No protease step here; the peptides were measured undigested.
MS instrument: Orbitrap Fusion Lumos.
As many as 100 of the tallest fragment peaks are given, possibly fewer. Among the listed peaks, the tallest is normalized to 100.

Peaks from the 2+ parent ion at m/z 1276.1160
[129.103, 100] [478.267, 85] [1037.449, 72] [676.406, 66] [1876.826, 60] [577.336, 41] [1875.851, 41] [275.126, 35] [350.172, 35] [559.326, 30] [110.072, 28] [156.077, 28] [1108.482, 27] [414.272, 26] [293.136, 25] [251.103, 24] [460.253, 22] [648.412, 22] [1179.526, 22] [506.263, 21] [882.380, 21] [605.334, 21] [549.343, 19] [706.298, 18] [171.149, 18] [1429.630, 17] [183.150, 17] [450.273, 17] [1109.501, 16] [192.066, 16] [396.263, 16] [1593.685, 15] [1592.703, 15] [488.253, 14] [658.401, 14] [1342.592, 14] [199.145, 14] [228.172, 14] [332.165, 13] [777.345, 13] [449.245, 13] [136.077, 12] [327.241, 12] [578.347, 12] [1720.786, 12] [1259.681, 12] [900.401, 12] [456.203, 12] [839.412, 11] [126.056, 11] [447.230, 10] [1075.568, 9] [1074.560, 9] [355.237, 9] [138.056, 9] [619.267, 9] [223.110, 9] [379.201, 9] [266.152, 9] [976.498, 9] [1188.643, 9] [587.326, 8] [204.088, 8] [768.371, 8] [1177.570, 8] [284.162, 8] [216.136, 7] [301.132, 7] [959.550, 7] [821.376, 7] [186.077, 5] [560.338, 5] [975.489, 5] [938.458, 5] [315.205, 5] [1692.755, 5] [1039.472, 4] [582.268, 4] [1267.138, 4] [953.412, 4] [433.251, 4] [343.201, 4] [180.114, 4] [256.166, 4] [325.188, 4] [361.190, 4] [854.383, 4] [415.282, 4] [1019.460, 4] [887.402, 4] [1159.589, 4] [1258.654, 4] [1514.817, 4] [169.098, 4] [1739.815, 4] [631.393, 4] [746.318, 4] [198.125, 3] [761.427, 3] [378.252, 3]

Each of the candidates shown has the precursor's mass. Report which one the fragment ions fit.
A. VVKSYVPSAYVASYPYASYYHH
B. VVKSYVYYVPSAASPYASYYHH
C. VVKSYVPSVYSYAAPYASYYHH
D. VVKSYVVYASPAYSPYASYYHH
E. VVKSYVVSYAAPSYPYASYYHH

Answer C: VVKSYVPSVYSYAAPYASYYHH.

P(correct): 0.99
Ions assigned: internal VKSY at 478.267, y8 at 1037.449, b6 at 676.406, b5 at 577.336, y16 at 1875.851, y2-H2O at 275.126, internal SYV at 350.172, b5-H2O at 559.326, imm. H at 110.072, y1 at 156.077, y9 at 1108.482, b4 at 414.272, y2 at 293.136, internal SY at 251.103, a6 at 648.412, y10 at 1179.526, b11++ at 605.334, a5 at 549.343, y5 at 706.298, a2 at 171.149, y12 at 1429.630, b4-H2O at 396.263, y13 at 1592.703, b6-H2O at 658.401, y11 at 1342.592, b2 at 199.145, internal VK at 228.172, internal APY at 332.165, y6 at 777.345, imm. Y at 136.077, b3 at 327.241, y3 at 456.203, y4 at 619.267, internal SY-CO at 223.110, internal KSY at 379.201, internal VPS-H2O at 266.152, internal VPS at 284.162, internal KS at 216.136, internal YH at 301.132, b9 at 959.550, internal VKS at 315.205, prec-H2O++ at 1267.138, internal KSY-H2O at 361.190, y8-H2O at 1019.460, b14 at 1514.817, internal AP at 169.098, internal KS-H2O at 198.125